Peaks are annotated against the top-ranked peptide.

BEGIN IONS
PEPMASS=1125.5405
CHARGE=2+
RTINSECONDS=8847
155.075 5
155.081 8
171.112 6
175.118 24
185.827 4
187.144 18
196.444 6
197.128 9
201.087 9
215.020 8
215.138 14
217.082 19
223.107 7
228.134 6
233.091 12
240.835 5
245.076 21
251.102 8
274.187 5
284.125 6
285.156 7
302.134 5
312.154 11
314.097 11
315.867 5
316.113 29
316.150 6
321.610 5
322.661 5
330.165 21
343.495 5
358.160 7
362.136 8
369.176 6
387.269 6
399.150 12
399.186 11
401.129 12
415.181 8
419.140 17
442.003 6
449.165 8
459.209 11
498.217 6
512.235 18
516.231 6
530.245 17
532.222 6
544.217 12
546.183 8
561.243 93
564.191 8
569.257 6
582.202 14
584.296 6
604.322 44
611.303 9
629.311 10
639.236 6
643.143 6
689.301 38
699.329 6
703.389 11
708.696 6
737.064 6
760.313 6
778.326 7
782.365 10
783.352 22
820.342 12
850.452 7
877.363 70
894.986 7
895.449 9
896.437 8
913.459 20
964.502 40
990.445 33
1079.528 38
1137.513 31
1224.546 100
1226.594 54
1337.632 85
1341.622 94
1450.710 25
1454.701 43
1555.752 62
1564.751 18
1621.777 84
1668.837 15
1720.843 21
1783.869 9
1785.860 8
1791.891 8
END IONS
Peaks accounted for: 175.12 = y1 +R | 561.24 = y4 +PC(cam)E | 689.30 = y5 +Q | 820.34 = y6 +M | 877.36 = y7 +G | 990.45 = y8 +L | 1137.51 = y9 +F | 1224.55 = y10 +S | 1337.63 = y11 +I | 1450.71 = y12 +I | 1564.75 = y13 +N | 1621.78 = y14 +G | 1720.84 = y15 +V | 1791.89 = y16 +A | 896.44 = y16(2+) | 215.14 = b2 +TL | 330.17 = b3 +D | 459.21 = b4 +E | 530.25 = b5 +A | 629.31 = b6 +V | 913.46 = b9 +GNI | 544.22 = y4-NH3 | 197.13 = b2-H2O | 312.15 = b3-H2O | 512.24 = b5-H2O | 611.30 = b6-H2O | 782.37 = b8-H2O | 783.35 = b8-NH3 | 895.45 = b9-H2O | 187.14 = a2 | 171.11 = internal AV | 201.09 = internal EA | 217.08 = internal DE-CO | 228.13 = internal NI | 245.08 = internal DE | 285.16 = internal GNI | 316.11 = internal DEA | 358.16 = internal LDE | 415.18 = internal DEAV
Ranking: {"TLDEAVGNIISFLGMQPC(cam)ER": "strong, 90%"}
PTMs: carbamidomethylation on C18; Monoisotopic mass: 2249.0820 Da; Precursor mass error: -6.9 ppm; Intensity explained: 57%; Bonds covered: 16 of 19; Source protein: Coatomer subunit gamma (COPG2, A0A671Z1E9); Protein positions: 795-814; Organism: Sparus aurata; Observed mass: 2249.066 Da; Residues whose order the peaks leave open: T1-L2, P17-E19

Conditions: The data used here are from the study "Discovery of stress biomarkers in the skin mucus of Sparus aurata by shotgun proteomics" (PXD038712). This sample is of Sparus aurata origin. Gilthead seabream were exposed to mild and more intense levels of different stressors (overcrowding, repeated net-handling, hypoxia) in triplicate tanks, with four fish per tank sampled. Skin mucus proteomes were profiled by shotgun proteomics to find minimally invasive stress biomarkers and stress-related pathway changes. Sample details: material: skin mucus; treatment: hypoxia. The proteins underwent trypsin digestion. These spectra were measured on Q Exactive.